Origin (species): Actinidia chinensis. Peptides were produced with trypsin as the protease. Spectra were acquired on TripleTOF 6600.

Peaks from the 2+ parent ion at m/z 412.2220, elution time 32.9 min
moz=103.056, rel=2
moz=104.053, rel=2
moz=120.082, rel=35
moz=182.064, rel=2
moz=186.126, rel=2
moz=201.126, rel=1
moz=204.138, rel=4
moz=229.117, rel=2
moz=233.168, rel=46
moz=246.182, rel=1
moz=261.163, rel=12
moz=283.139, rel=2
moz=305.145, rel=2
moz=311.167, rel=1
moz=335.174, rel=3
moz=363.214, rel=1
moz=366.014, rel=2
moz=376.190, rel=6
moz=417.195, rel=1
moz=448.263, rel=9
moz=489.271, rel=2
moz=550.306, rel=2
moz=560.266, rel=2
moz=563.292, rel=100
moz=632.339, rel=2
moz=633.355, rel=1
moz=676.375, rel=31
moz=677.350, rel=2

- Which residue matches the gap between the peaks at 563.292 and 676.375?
  The separation is 113.083, consistent with leucine or isoleucine (L/I) at residue mass 113.084.

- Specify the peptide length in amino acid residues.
  The peptide is 7 residues long.

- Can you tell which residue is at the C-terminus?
  Lysine (K)

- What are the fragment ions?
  {"204.138": "y2", "335.174": "y3", "448.263": "y4", "563.292": "y5", "676.375": "y6", "261.163": "b2", "376.190": "b3", "489.271": "b4", "677.350": "b6", "186.126": "y2-18", "233.168": "a2", "104.053": "imm. M", "120.082": "imm. F"}

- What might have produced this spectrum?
  1. FLDLMGK	98%

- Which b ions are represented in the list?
  b2, b3, b4 and b6.